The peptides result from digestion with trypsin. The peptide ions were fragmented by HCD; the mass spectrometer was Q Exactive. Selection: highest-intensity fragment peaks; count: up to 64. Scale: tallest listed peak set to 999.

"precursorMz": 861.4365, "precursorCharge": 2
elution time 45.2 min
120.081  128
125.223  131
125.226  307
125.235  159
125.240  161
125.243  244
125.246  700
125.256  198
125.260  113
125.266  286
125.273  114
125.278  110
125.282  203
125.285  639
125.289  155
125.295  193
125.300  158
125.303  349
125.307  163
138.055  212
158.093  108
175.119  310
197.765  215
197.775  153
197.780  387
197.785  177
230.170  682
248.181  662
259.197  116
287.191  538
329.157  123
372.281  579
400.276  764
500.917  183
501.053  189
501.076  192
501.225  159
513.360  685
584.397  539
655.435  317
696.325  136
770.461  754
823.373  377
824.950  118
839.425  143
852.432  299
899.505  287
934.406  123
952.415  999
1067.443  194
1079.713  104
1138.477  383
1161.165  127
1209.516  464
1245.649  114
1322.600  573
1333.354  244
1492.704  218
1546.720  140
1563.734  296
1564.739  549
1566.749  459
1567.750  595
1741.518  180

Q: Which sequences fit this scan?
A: [+229.1629]-GILAADESTGTMGNR
Est. probability: 99%

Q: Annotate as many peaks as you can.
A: 158.093: y1-NH3 | 175.119: y1 | 230.170: cleaved tag | 259.197: a1 | 287.191: b1 | 329.157: y3-NH3 | 372.281: a2 | 400.276: b2 | 513.360: b3 | 584.397: b4 | 655.435: b5 | 770.461: b6 | 823.373: y8 | 852.432: parent-H2O^2+ | 899.505: b7 | 934.406: y9-H2O | 952.415: y9 | 1067.443: y10 | 1138.477: y11 | 1209.516: y12 | 1245.649: b11 | 1322.600: y13

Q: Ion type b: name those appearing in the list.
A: b1, b2, b3, b4, b5, b6, b7 and b11.

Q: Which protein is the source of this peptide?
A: Fructose-bisphosphate aldolase (aldob, A0A8C5BGC0), residues 98 to 112.

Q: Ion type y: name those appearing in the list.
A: y1, y8, y9, y10, y11, y12 and y13.

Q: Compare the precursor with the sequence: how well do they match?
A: Error -1.9 ppm vs. calculated m/z 861.4381.